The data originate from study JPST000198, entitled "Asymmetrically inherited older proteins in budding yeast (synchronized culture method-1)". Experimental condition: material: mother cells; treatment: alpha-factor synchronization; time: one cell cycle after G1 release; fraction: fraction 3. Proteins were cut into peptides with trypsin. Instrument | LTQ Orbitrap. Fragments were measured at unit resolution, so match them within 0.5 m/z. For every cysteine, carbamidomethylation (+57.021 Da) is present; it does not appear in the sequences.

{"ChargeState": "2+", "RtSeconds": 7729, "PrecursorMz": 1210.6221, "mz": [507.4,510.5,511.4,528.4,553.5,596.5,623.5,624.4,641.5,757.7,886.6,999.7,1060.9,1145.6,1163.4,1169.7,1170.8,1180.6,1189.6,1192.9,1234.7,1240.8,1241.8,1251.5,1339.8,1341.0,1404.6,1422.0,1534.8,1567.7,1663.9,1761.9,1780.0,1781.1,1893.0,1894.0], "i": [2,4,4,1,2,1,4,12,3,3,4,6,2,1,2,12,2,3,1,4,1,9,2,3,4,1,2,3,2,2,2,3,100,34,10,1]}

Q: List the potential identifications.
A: SAAANLIPDEVVAGLIESYSSWK
Assignment confidence: 0.99

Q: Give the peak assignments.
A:
507.4: y4
757.7: y6
886.6: y7
999.7: y8
1169.7: y10
1240.8: y11
1339.8: y12
1780.0: y16
1893.0: y17
1060.9: y19++
528.4: b6
641.5: b7
1180.6: b12
1534.8: b16
1663.9: b17
1761.9: y16-H2O
510.5: b6-H2O
623.5: b7-H2O
624.4: b7-NH3
1234.7: b13-NH3
1170.8: y10 13C
1241.8: y11 13C
1341.0: y12 13C
1781.1: y16 13C
1894.0: y17 13C

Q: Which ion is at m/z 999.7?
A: The ion observed at m/z 999.7 is y8. It represents the last 8 residues (IESYSSWK), charge 1+.

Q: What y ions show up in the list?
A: y4, y6, y7, y8, y10, y11, y12, y16, y17 and y19.

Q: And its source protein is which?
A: PX domain-containing protein LEC1 (LEC1, Q06839), residues 741 to 763.

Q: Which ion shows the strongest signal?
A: The peak at m/z 1780.0 is assigned to y16, which represents the last 16 residues (PDEVVAGLIESYSSWK), charge 1+.